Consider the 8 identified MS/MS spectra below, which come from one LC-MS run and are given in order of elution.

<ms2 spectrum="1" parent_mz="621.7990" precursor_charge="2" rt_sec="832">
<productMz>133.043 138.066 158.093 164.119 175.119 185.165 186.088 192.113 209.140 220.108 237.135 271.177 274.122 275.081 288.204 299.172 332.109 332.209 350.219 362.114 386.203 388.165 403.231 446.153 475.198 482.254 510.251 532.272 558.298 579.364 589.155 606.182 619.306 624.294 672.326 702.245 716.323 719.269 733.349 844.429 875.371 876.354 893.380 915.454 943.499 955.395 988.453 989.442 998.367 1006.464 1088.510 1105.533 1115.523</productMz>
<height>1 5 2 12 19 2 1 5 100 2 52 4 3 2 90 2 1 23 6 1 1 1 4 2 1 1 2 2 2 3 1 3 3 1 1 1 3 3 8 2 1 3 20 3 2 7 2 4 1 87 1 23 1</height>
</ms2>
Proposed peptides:
- HVLC[Carbamidomethyl]NSEDIR, 99%
Cleavages seen: 9 of 9 | Protein's organism: Homo sapiens
Ions assigned: 133.04 (imm C(cam)); 158.09 (y1-NH3); 175.12 (y1); 209.14 (a2); 237.14 (b2); 271.18 (y2-NH3); 274.12 (internal LC[Carbamidomethyl]); 275.08 (internal C[Carbamidomethyl]N); 288.20 (y2); 332.11 (internal SED); 332.21 (b3-H2O); 350.22 (b3); 362.11 (internal C[Carbamidomethyl]NS); 386.20 (y3-NH3); 388.17 (internal LC[Carbamidomethyl]N); 403.23 (y3); 446.15 (internal NSED); 475.20 (internal LC[Carbamidomethyl]NS); 482.25 (a4); 510.25 (b4); 532.27 (y4); 619.31 (y5); 624.29 (b5); 716.32 (y6-NH3); 733.35 (y6); 875.37 (y7-H2O); 876.35 (y7-NH3); 893.38 (y7); 955.40 (b8); 988.45 (y8-H2O); 989.44 (y8-NH3); 1006.46 (y8); 1088.51 (y9-NH3); 1105.53 (y9)

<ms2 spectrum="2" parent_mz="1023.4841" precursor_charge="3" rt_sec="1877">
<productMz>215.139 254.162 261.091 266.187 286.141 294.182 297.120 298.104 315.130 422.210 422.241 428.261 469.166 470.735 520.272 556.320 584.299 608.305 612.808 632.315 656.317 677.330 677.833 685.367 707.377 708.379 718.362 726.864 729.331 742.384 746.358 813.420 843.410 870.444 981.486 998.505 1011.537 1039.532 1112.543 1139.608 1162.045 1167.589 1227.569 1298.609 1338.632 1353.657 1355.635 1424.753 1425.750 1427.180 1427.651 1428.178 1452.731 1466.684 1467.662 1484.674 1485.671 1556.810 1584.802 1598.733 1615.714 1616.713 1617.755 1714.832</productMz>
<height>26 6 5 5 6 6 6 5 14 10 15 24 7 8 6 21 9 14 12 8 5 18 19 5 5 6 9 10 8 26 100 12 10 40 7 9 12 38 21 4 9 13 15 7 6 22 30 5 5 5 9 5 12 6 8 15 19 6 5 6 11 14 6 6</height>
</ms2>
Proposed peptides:
- RPQYSNPPVQGEVMEGADNQGAGEQGRPV picked at isotope +1, 90%
Cleavages seen: 23 of 28 | Protein's organism: Homo sapiens
Ions assigned: 215.14 (y2); 254.16 (b2); 261.09 (internal ME); 286.14 (internal GEV); 294.18 (internal PPV); 297.12 (internal QGE-H2O); 315.13 (internal QGE); 422.21 (b7 2+); 422.24 (internal PPVQ); 428.26 (y4); 470.74 (b8 2+); 520.27 (b9 2+); 556.32 (y5); 584.30 (b10 2+); 608.31 (internal PPVQGE); 612.81 (b11 2+); 632.32 (b5); 677.33 (b12 2+); 677.83 (b12 2+ iso1); 685.37 (y6); 718.36 (a6); 726.86 (b13 2+); 729.33 (b6-NH3); 742.38 (y7); 746.36 (b6); 813.42 (y8); 843.41 (b7); 870.44 (y9); 998.51 (y10); 1011.54 (a9); 1039.53 (b9); 1112.54 (y11); 1167.59 (b10); 1227.57 (y12); 1298.61 (y13); 1353.66 (b12); 1355.64 (y14); 1452.73 (b13); 1484.67 (y15); 1485.67 (y15 iso1); 1615.71 (y16); 1616.71 (y16 iso1)

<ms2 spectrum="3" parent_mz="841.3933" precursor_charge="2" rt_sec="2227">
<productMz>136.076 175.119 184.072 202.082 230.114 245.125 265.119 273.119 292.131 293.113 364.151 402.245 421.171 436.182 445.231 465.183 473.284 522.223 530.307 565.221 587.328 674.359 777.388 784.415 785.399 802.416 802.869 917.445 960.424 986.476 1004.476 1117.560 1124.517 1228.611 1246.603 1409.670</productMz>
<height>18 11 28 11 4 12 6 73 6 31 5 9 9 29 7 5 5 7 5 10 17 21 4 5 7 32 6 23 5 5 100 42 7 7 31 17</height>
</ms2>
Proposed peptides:
- [Carbamyl]-TGAYEISDQSGGAGGLR, 99%
Cleavages seen: 13 of 16 | Protein's organism: Homo sapiens
Ions assigned: 136.08 (imm Y); 175.12 (y1); 184.07 (b2-H2O); 202.08 (b2); 245.13 (a3); 265.12 (internal YE-CO); 273.12 (b3); 292.13 (internal GAY); 293.11 (internal YE); 364.15 (internal AYE); 402.25 (y4); 421.17 (internal GAYE); 436.18 (b4); 473.28 (y5); 530.31 (y6); 565.22 (b5); 587.33 (y7); 674.36 (y8); 802.42 (y9); 917.45 (y10); 1004.48 (y11); 1117.56 (y12); 1246.60 (y13); 1409.67 (y14)

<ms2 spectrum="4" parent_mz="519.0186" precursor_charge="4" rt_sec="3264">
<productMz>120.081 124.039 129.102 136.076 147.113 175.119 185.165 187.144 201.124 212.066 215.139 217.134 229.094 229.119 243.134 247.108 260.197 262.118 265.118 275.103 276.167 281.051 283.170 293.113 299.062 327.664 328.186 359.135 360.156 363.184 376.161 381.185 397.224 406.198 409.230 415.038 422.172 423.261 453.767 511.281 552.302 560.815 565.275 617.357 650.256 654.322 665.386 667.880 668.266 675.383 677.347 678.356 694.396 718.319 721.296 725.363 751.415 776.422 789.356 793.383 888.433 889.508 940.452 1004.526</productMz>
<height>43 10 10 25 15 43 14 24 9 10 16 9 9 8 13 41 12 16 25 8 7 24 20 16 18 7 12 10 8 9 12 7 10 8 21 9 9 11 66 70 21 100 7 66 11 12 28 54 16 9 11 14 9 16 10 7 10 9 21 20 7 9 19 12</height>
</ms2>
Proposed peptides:
- EYFNNATIVDLVERPHR, 99%
Cleavages seen: 11 of 16 | Protein's organism: Homo sapiens
Ions assigned: 120.08 (imm F); 136.08 (imm Y); 175.12 (y1); 187.14 (internal TI-CO); 201.12 (internal DL-CO); 215.14 (internal TI); 229.09 (internal NN); 229.12 (internal DL); 262.12 (internal FN); 265.12 (a2); 275.10 (b2-H2O); 283.17 (y4 2+); 293.11 (b2); 328.19 (internal IVD); 376.16 (internal FNN); 397.22 (y6 2+); 409.23 (y3); 422.17 (b3-H2O); 453.77 (y7 2+); 511.28 (y8 2+); 552.30 (y9-NH3 2+); 560.82 (y9 2+); 617.36 (y10 2+); 650.26 (b5-H2O); 667.88 (y11 2+); 668.27 (b5); 677.35 (y5-NH3); 694.40 (y12-H2O 2+); 721.30 (b6-H2O); 751.42 (y13-H2O 2+); 776.42 (y6-NH3); 889.51 (y7-NH3); 1004.53 (y8-NH3)

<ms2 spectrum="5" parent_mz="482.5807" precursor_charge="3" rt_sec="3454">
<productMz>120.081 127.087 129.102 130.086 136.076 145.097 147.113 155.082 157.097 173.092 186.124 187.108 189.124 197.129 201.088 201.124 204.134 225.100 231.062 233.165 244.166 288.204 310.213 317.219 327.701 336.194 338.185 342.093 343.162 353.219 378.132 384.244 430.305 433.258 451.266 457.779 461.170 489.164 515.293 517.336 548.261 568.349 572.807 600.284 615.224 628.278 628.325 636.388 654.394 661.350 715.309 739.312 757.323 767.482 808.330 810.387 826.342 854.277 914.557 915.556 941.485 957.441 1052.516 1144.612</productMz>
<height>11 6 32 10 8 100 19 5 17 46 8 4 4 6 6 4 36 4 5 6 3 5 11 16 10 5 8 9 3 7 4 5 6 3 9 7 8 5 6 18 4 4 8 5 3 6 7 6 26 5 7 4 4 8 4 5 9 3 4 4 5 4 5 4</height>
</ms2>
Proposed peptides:
- TAEN[Deamidated]DFLHSLLGK, 99%
Cleavages seen: 11 of 12 | Protein's organism: Homo sapiens
Ions assigned: 120.08 (imm F); 129.10 (y1-H2O); 130.09 (y1-NH3); 145.10 (a2); 147.11 (y1); 155.08 (b2-H2O); 173.09 (b2); 186.12 (y2-H2O); 187.11 (y2-NH3); 201.09 (internal AE); 201.12 (internal SL); 204.13 (y2); 225.10 (internal HS); 231.06 (internal N[Deamidated]D); 317.22 (y3); 327.70 (y6 2+); 338.19 (internal LHS); 378.13 (internal N[Deamidated]DF); 384.24 (y7 2+); 430.31 (y4); 451.27 (internal LHSL); 457.78 (y8 2+); 515.29 (y9 2+); 517.34 (y5); 572.81 (y10 2+); 628.33 (y11-H2O 2+); 636.39 (y6-H2O); 654.39 (y6); 767.48 (y7); 914.56 (y8); 915.56 (y8 iso1); 1144.61 (y10)

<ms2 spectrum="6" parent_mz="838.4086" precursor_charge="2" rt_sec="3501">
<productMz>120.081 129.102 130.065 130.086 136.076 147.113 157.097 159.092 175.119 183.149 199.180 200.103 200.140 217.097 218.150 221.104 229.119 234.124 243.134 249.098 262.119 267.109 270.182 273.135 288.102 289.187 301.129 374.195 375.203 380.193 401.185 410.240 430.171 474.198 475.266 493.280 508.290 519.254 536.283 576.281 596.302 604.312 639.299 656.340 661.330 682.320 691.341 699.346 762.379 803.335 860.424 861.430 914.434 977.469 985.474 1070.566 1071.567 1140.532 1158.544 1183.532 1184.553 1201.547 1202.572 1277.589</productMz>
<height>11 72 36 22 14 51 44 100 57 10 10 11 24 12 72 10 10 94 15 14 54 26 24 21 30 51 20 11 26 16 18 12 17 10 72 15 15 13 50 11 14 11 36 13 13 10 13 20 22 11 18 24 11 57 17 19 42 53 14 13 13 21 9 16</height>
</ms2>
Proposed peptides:
- [Carbamyl]-ILEHYSQASEWAAK, 99%
Cleavages seen: 12 of 13 | Protein's organism: Homo sapiens
Ions assigned: 129.10 (a1); 130.09 (y1-NH3); 136.08 (imm Y); 147.11 (y1); 157.10 (b1); 159.09 (imm W); 200.10 (internal QA); 200.14 (y2-H2O); 218.15 (y2); 243.13 (internal LE); 249.10 (internal EH-H2O); 267.11 (internal EH); 270.18 (b2); 273.14 (internal HY-CO); 289.19 (y3); 301.13 (internal HY); 380.19 (internal LEH); 430.17 (internal EHY); 474.20 (internal ASEW); 475.27 (y4); 508.29 (a4); 536.28 (b4); 604.31 (y5); 639.30 (y11 2+); 691.34 (y6); 699.35 (b5); 762.38 (y7); 914.43 (b7); 977.47 (y9); 985.47 (b8); 1140.53 (y10); 1183.53 (b10-H2O); 1201.55 (b10); 1277.59 (y11)

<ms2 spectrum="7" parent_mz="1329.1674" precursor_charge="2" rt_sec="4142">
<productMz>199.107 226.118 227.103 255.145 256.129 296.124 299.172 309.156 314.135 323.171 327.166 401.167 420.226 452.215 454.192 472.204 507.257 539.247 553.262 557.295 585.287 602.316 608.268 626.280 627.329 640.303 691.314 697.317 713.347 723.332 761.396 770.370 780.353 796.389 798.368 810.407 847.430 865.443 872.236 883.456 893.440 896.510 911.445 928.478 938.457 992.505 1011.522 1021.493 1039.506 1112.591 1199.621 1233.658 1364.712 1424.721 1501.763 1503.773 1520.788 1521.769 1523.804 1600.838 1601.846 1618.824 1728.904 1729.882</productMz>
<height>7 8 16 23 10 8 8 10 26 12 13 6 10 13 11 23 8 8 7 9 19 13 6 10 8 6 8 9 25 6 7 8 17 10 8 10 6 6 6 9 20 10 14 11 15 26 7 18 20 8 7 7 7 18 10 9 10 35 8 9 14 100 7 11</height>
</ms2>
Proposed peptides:
- TPGAPESSALQPPPQSSEGLVGALMHV, 99%
Cleavages seen: 15 of 26 | Protein's organism: Homo sapiens
Ions assigned: 199.11 (b2); 226.12 (internal QP); 227.10 (internal PE); 255.15 (y2); 256.13 (b3); 296.12 (internal PES-H2O); 299.17 (a4); 309.16 (b4-H2O); 314.14 (internal PES); 323.17 (internal QPP); 327.17 (b4); 401.17 (internal PESS); 420.23 (internal QPPP); 452.22 (internal PGAPE); 472.20 (internal PESSA); 507.26 (internal PPPQS); 539.25 (internal PGAPES); 553.26 (b6); 585.29 (internal PESSAL); 626.28 (internal PPQSSE); 627.33 (y6); 640.30 (b7); 761.40 (y15 2+); 770.37 (a9); 780.35 (b9-H2O); 798.37 (b9); 865.44 (y17-NH3 2+); 883.46 (a10); 893.44 (b10-H2O); 896.51 (y9); 911.45 (b10); 1021.49 (b11-H2O); 1039.51 (b11); 1112.59 (y11); 1199.62 (y12); 1424.72 (y14); 1503.77 (y15-H2O); 1521.77 (y15); 1600.84 (y16-H2O); 1601.85 (y16-H2O iso1); 1618.82 (y16); 1729.88 (y17-NH3)

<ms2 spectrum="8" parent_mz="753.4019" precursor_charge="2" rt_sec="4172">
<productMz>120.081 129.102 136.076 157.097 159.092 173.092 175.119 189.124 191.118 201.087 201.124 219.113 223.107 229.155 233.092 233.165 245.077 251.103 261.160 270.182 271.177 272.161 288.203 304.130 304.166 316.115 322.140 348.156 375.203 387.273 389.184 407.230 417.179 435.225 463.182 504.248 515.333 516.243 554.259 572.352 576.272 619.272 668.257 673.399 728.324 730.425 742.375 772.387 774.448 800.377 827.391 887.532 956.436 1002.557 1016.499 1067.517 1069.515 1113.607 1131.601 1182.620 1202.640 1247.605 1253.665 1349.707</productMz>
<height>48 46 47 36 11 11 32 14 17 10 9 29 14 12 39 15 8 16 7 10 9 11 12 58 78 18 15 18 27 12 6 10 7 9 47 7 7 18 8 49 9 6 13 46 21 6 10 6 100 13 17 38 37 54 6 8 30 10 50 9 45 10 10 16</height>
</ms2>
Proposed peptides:
- [Carbamyl]-IFAEDITTGQVLR, 99%
Cleavages seen: 12 of 12 | Protein's organism: Homo sapiens
Ions assigned: 120.08 (imm F); 129.10 (a1); 157.10 (b1); 173.09 (internal AE-CO); 175.12 (y1); 191.12 (internal FA-CO); 201.09 (internal AE); 219.11 (internal FA); 245.08 (internal ED); 271.18 (y2-NH3); 288.20 (y2); 304.17 (b2); 316.12 (internal AED); 348.16 (internal FAE); 375.20 (b3); 387.27 (y3); 463.18 (internal FAED); 504.25 (b4); 515.33 (y4); 572.35 (y5); 619.27 (b5); 673.40 (y6); 774.45 (y7); 887.53 (y8); 1002.56 (y9); 1131.60 (y10); 1202.64 (y11); 1349.71 (y12)

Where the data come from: Sample origin: Homo sapiens. Experimental condition: clinical group: histologically normal; time: adult; material: monocytes; extract: basic reversed-phase peptide fractionation; method: basic reversed-phase fractionation, LTQ Orbitrap Elite; fraction: 26. How were the ions fragmented? By HCD.